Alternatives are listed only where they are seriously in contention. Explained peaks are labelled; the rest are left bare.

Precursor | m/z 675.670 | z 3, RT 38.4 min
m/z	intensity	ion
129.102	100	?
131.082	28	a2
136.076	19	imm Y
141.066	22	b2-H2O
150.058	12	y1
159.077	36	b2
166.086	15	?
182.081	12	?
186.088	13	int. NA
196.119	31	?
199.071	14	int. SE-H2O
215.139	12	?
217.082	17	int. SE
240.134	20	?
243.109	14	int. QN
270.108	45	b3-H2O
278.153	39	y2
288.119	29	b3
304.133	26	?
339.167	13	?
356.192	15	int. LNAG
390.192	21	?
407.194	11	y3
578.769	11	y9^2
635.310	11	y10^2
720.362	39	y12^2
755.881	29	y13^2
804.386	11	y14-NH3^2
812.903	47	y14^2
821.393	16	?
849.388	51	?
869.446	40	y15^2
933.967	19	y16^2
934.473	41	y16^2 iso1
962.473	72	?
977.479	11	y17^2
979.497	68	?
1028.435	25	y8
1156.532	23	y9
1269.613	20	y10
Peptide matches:
- ASELNAGIIKTDQNYEKM 99%
Cleavages seen: 12 of 17; Source protein: Leucine--tRNA ligase, cytoplasmic (LARS1, Q9P2J5); Protein positions: 798-815; Termini: one end was not made by the enzyme

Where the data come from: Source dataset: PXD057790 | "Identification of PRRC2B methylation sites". Organism: Homo sapiens. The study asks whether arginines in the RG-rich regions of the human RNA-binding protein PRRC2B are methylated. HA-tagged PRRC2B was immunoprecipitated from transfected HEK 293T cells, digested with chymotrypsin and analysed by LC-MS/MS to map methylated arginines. Experimental condition: strain: HEK 293T; extract: chymotrypsin digest. The proteins had been digested by chymotrypsin. Recorded with HCD fragmentation (instrument: Q Exactive).